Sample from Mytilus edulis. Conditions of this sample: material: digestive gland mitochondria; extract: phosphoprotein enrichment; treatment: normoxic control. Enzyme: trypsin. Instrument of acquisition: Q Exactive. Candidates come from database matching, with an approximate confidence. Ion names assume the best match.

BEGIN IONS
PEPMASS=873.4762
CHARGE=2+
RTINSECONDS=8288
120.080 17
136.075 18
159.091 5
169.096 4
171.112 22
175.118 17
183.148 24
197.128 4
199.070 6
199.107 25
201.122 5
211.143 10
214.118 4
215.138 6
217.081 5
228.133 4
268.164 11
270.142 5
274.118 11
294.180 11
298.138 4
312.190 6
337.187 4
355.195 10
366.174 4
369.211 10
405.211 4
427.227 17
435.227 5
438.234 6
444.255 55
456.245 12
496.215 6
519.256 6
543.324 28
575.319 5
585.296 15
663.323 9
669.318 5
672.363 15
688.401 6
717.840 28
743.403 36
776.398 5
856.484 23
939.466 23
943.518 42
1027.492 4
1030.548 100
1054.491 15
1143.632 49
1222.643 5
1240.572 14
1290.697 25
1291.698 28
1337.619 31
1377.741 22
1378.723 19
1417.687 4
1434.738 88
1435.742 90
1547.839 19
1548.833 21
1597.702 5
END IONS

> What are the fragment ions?
- y1, 175.118
- y4, 444.255
- y5, 543.324
- y6, 672.363
- y7, 743.403
- y8, 856.484
- y9, 943.518
- y10, 1030.548
- y11, 1143.632
- y12, 1290.697
- y13, 1377.741
- y14, 1434.738
- y15, 1547.839
- b2, 199.107
- b3, 312.190
- b4, 369.211
- b5, 456.245
- y4-NH3, 427.227
- b3-H2O, 294.180
- b5-H2O, 438.234
- b6-H2O, 585.296
- a2, 171.112
- int(PA), 169.096
- int(PI-CO), 183.148
- int(VP), 197.128
- int(LS), 201.122
- int(PI), 211.143
- int(PIG), 268.164
- int(PAT), 270.142
- int(PIGS), 355.195
- int(IGSF), 405.211
- immonium F, 120.080
- y12 M+1, 1291.698
- y14 M+1, 1435.742
- y15 M+1, 1548.833

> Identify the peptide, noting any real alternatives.
1. TPIGSFLSSLAEVPATR [near certain]
Likely interfering peptide: DTVNPLPASQYPPWDYINNPYR [z=3] - b2 217.081, y5 663.323, y6 776.398, y7 939.466, y8 1054.491, y9 1240.572, y10 1337.619